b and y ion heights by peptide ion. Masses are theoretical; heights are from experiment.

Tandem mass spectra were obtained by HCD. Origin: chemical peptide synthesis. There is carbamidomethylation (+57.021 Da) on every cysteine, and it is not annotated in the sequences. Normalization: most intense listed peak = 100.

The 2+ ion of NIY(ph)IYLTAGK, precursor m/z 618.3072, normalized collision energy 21
[
147.1128, 1 <y1>
204.1343, 3 <y2>
228.1343, 34 <b2>
275.1714, 6 <y3>
376.2191, 12 <y4>
471.1639, 12 <b3>
489.3031, 9 <y5>
561.2858, 20 <y9²⁺>
584.2480, 8 <b4>
652.3665, 15 <y6>
747.3113, 6 <b5>
765.4505, 16 <y7>
860.3954, 4 <b6>
961.4431, 3 <b7>
1008.4802, 100 <y8>
]

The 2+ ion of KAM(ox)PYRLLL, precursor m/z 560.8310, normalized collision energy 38
[
132.1019, 4 <y1>
200.1394, 6 <b2>
245.1860, 2 <y2>
347.1747, 7 <b3>
382.1996, 6 <b6²⁺>
387.7473, 4 <y6²⁺>
438.7416, 2 <b7²⁺>
495.2837, 2 <b8²⁺>
514.3712, 4 <y4>
677.4344, 6 <y5>
774.4872, 100 <y6>
921.5226, 10 <y7>
992.5598, 15 <y8>
]

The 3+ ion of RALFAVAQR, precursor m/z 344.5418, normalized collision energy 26
[
175.1190, 18 <y1>
187.6110, 2 <y3²⁺>
228.1455, 3 <b2>
237.1452, 5 <y4²⁺>
280.1712, 1 <b5²⁺>
303.1775, 18 <y2>
341.2296, 35 <b3>
374.2146, 100 <y3>
473.2831, 47 <y4>
488.2980, 60 <b4>
544.3202, 22 <y5>
559.3351, 84 <b5>
658.4035, 9 <b6>
]

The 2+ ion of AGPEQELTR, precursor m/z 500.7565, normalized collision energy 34
[
129.0659, 8 <b2>
175.1190, 13 <y1>
226.1186, 4 <b3>
276.1666, 15 <y2>
323.6796, 1 <y5²⁺>
355.1612, 11 <b4>
389.2507, 21 <y3>
436.7273, 100 <y7²⁺>
465.2380, 16 <y8²⁺>
483.2198, 1 <b5>
518.2933, 39 <y4>
646.3519, 81 <y5>
775.3945, 63 <y6>
872.4472, 17 <y7>
929.4687, 5 <y8>
]

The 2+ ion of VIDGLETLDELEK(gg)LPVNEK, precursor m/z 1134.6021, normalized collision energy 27
[
385.2082, 19 <b4>
390.1983, 13 <y3>
498.2922, 10 <b5>
586.3195, 100 <y5>
627.3348, 8 <b6>
699.4036, 26 <y6>
728.3825, 10 <b7>
885.9597, 10 <y14²⁺>
941.5414, 17 <y7>
956.4935, 11 <b9>
971.0124, 7 <y16²⁺>
1028.5259, 10 <y17²⁺>
1070.5841, 15 <y8>
1085.5361, 13 <b10>
1427.7377, 16 <y11>
1540.8217, 9 <y12>
1641.8694, 14 <y13>
1682.8848, 15 <b14>
1770.9120, 9 <y14>
]

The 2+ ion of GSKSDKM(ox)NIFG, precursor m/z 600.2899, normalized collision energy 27
[
145.0608, 5 <b2>
223.1077, 55 <y2>
273.1557, 8 <b3>
336.1918, 3 <y3>
360.1878, 6 <b4>
432.6976, 20 <b8²⁺>
489.2397, 100 <b9²⁺>
528.2631, 20 <y9²⁺>
562.7739, 69 <b10²⁺>
571.7792, 6 <y10²⁺>
597.2701, 1 <y5>
603.3097, 6 <b6>
725.3651, 4 <y6>
750.3451, 5 <b7>
840.3920, 5 <y7>
864.3880, 10 <b8>
927.4241, 20 <y8>
977.4720, 28 <b9>
1055.5190, 2 <y9>
]

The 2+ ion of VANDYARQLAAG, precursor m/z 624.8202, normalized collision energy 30
[
147.0764, 71 <y2>
171.1128, 100 <b2>
218.1135, 25 <y3>
285.1557, 20 <b3>
331.1976, 5 <y4>
395.6957, 4 <b7²⁺>
400.1827, 23 <b4>
459.7250, 68 <b8²⁺>
516.2671, 32 <b9²⁺>
551.7856, 16 <b10²⁺>
615.3573, 30 <y6>
686.3944, 73 <y7>
790.3842, 22 <b7>
849.4577, 62 <y8>
918.4428, 62 <b8>
964.4847, 44 <y9>
1031.5269, 47 <b9>
1078.5276, 87 <y10>
1102.5640, 43 <b10>
1149.5647, 28 <y11>
]

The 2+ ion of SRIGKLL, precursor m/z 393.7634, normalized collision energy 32
[
132.1019, 19 <y1>
244.1404, 10 <b2>
245.1860, 10 <y2>
271.6741, 4 <b5²⁺>
328.2161, 47 <b6²⁺>
357.2245, 5 <b3>
414.2459, 15 <b4>
430.3024, 1 <y4>
542.3409, 100 <b5>
655.4250, 15 <b6>
]

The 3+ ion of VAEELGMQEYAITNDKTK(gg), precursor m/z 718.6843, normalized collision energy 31
[
171.1128, 43 <b2>
261.1557, 2 <y1>
300.1554, 18 <b3>
410.7116, 6 <y6²⁺>
429.1980, 16 <b4>
467.2536, 5 <y7²⁺>
490.2984, 12 <y3>
502.7722, 2 <y8²⁺>
584.3038, 2 <y9²⁺>
599.3035, 7 <b6>
605.3253, 13 <y4>
712.8544, 4 <y11²⁺>
719.3682, 52 <y5>
730.3440, 8 <b7>
778.3747, 3 <y12²⁺>
806.8854, 9 <y13²⁺>
820.4159, 100 <y6>
858.4026, 7 <b8>
863.4274, 10 <y14²⁺>
927.9487, 3 <y15²⁺>
933.5000, 50 <y7>
987.4452, 21 <b9>
992.4700, 4 <y16²⁺>
1004.5371, 48 <y8>
1027.9886, 4 <y17²⁺>
1150.5085, 4 <b10>
1167.6005, 23 <y9>
1221.5457, 3 <b11>
1296.6431, 14 <y10>
1424.7015, 5 <y11>
1612.7635, 2 <y13>
]

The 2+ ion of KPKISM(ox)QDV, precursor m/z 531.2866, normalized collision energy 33
[
118.0863, 16 <y1>
226.1550, 37 <b2>
233.1132, 31 <y2>
351.2044, 9 <b6²⁺>
354.2500, 9 <b3>
361.1718, 9 <y3>
415.2336, 12 <b7²⁺>
467.2391, 3 <y8²⁺>
467.3340, 20 <b4>
472.7471, 100 <b8²⁺>
508.2072, 3 <y4>
554.3661, 9 <b5>
595.2392, 6 <y5>
701.4014, 18 <b6>
708.3232, 3 <y6>
829.4600, 19 <b7>
836.4182, 11 <y7>
933.4710, 47 <y8>
944.4870, 16 <b8>
]

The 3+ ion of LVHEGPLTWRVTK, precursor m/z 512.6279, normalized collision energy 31
[
147.1128, 15 <y1>
213.1598, 10 <b2>
248.1605, 5 <y2>
317.1714, 5 <b6²⁺>
345.2083, 3 <y5²⁺>
347.2289, 2 <y3>
350.2187, 20 <b3>
373.7134, 2 <b7²⁺>
395.7321, 10 <y6²⁺>
479.2613, 7 <b4>
500.8005, 10 <y8²⁺>
503.3300, 7 <y4>
529.3113, 30 <y9²⁺>
536.2827, 11 <b5>
593.8326, 41 <y10²⁺>
595.3275, 5 <b10²⁺>
633.3355, 5 <b6>
644.8617, 7 <b11²⁺>
662.3621, 100 <y11²⁺>
689.4093, 30 <y5>
695.3855, 7 <b12²⁺>
711.8962, 8 <y12²⁺>
746.4196, 8 <b7>
790.4570, 33 <y6>
847.4672, 2 <b8>
903.5411, 5 <y7>
1000.5938, 5 <y8>
1057.6152, 18 <y9>
1186.6578, 7 <y10>
]

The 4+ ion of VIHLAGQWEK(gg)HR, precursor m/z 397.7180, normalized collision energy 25
[
156.5926, 3 <y2²⁺>
175.1190, 10 <y1>
213.1598, 2 <b2>
232.1550, 2 <b4²⁺>
267.6736, 1 <b5²⁺>
277.6615, 7 <y3²⁺>
312.1779, 12 <y2>
333.1703, 4 <y6³⁺>
342.1828, 3 <y4²⁺>
350.2187, 22 <b3>
360.2136, 3 <b7²⁺>
413.5511, 2 <y9³⁺>
435.2225, 32 <y5²⁺>
459.2375, 72 <y10³⁺>
463.3027, 6 <b4>
496.9321, 100 <y11³⁺>
499.2518, 7 <y6²⁺>
527.7625, 35 <y7²⁺>
534.3398, 2 <b5>
554.3157, 18 <y3>
563.2811, 43 <y8²⁺>
591.3613, 2 <b6>
619.8231, 71 <y9²⁺>
683.3583, 15 <y4>
688.3525, 9 <y10²⁺>
719.4199, 4 <b7>
869.4377, 10 <y5>
]

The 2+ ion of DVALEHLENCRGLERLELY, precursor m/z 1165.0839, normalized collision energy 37
[
215.1026, 60 <b2>
286.1397, 100 <b3>
399.2238, 26 <b4>
528.2664, 17 <b5>
665.3253, 55 <b6>
693.3930, 42 <y5>
711.8616, 12 <y11²⁺>
754.3698, 10 <b13²⁺>
778.4094, 24 <b7>
822.4356, 6 <y6>
832.9249, 14 <y13²⁺>
896.9416, 32 <b15²⁺>
901.4543, 81 <y14²⁺>
907.4520, 19 <b8>
935.5197, 8 <y7>
965.9756, 10 <y15²⁺>
992.5411, 27 <y8>
1018.0049, 36 <b17²⁺>
1058.0363, 11 <y17²⁺>
1074.5470, 9 <b18²⁺>
1107.5704, 86 <y18²⁺>
]

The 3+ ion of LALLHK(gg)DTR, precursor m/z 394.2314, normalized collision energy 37
[
175.1190, 11 <y1>
185.1284, 18 <b2>
276.1666, 100 <y2>
298.2125, 1 <b3>
385.6988, 37 <y5²⁺>
391.1936, 12 <y3>
442.2408, 7 <y6²⁺>
498.7829, 2 <y7²⁺>
534.3015, 2 <y8²⁺>
633.3315, 39 <y4>
770.3904, 39 <y5>
883.4744, 19 <y6>
]